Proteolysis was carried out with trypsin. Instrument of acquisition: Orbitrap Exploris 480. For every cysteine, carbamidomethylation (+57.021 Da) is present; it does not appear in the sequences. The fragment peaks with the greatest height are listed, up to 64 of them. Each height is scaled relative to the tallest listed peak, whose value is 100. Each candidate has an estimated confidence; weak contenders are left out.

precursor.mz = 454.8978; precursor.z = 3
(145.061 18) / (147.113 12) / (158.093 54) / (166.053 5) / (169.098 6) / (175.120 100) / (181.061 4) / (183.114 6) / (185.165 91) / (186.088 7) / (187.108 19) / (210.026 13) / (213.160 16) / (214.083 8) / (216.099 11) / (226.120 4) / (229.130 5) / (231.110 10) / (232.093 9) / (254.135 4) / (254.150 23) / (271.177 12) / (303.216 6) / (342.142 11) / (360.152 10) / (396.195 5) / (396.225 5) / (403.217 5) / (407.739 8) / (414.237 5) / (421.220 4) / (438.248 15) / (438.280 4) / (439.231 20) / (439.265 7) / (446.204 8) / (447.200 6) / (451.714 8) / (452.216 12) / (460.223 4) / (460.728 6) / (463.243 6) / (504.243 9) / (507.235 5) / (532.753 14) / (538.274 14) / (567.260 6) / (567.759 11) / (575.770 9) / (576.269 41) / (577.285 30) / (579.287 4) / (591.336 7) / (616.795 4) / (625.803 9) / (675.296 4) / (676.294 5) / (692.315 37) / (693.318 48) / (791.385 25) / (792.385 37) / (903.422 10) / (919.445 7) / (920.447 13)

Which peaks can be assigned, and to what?
* 175.120 = y1
* 303.216 = y2
* 463.243 = y3
* 577.285 = y4
* 692.315 = y5
* 791.385 = y6
* 396.195 = y6(2+)
* 919.445 = y7
* 460.223 = y7(2+)
* 575.770 = y10(2+)
* 213.160 = b2
* 158.093 = y1-NH3
* 675.296 = y5-NH3
* 451.714 = y7-NH3(2+)
* 567.260 = y10-NH3(2+)
* 616.795 = y11-NH3(2+)
* 185.165 = a2
* 145.061 = internal SG
* 169.098 = internal VS-H2O
* 187.108 = internal VS
* 214.083 = internal SGS-H2O
* 216.099 = internal SQ
* 232.093 = internal SGS
* 360.152 = internal SGSQ

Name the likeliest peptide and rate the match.
- LVSGSQVDNCKR [99%]

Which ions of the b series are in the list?
b2.

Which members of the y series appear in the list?
y1, y2, y3, y4, y5, y6, y7 and y10.

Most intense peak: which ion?
Ion y1 is the peak at m/z 175.120: the last residue (R), charge 1+.